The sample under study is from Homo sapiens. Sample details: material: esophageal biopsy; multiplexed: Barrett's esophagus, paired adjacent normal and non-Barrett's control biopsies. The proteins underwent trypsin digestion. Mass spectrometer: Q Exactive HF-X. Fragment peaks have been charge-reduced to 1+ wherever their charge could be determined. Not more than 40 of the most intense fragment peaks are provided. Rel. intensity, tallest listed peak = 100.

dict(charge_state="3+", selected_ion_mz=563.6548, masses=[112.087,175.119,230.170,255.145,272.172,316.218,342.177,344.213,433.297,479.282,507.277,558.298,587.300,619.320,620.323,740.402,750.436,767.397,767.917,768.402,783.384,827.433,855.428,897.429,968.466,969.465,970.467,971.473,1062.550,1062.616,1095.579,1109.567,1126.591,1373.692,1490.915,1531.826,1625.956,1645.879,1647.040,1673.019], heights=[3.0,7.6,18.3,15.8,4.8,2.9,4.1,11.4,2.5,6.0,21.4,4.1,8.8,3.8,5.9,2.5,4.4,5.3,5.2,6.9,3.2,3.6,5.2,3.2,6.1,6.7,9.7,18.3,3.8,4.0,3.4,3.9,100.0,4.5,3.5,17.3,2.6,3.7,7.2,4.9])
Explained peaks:
- 433.297: y2
- 750.436: y5
- 587.300: b3
- 620.323: b9-NH3(2+)
- 112.087: immonium R-NH3
- 230.170: intact tag
Peptide matches:
#1 [TMT6plex]-ENNPVRGPYGK[TMT6plex] (0.90)
PTMs: a TMT 6/10/11-plex tag on the N-terminus and a TMT 6/10/11-plex tag on K11; Share of listed intensity explained: 12%; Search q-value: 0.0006; From protein: Serine protease inhibitor Kazal-type 5 (SPINK5, Q9NQ38); Residues: 866-876; Protein's organism: Homo sapiens; Order not shown by the fragments: E1-N3, P4-R6, G7-Y9, G10-K11